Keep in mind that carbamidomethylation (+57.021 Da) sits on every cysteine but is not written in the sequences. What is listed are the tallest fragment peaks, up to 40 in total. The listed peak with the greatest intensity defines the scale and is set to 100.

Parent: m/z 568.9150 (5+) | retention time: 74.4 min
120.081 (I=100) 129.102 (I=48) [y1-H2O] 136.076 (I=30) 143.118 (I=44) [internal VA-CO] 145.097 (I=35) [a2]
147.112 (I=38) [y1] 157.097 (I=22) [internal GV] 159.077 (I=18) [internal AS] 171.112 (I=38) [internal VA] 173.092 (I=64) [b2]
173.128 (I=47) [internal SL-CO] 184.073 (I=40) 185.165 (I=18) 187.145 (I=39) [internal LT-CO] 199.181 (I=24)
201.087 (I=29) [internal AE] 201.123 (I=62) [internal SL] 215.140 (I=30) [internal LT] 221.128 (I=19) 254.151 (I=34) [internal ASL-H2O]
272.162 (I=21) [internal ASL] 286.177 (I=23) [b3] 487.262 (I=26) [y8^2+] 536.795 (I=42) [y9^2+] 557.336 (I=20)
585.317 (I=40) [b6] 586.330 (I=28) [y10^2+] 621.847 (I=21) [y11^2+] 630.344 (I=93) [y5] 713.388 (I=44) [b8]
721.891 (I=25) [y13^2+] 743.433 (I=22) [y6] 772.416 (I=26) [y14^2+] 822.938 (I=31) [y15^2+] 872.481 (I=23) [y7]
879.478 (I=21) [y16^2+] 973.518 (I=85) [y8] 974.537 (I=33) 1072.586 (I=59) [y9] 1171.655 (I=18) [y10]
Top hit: TALLDAAGVASLLTTAEAVVTEIPKEEK
Confidence in the match: near certain
Not ruled out: none
Mods: none; Calculated monoisotopic mass: 2839.5430 Da; Mass error: -1.5 ppm; Protein: 60 kDa heat shock protein, mitochondrial (Hspd1, P63038); Measured neutral mass: 2839.539 Da; Residues whose order the peaks leave open: T1-A2, L4-A6, A7-G8, V9-L12, A16-E17, P24-E27

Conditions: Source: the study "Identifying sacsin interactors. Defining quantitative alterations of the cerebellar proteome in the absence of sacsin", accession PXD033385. The study's record names Homo sapiens and Mus musculus. The sample: strain: C57BL/6; material: cerebellum; genotype: wild type; extract: whole tissue lysate (8 M urea); method: Orbitrap Exploris 480. Enzyme used for proteolysis: trypsin. Fragment ions were generated by HCD.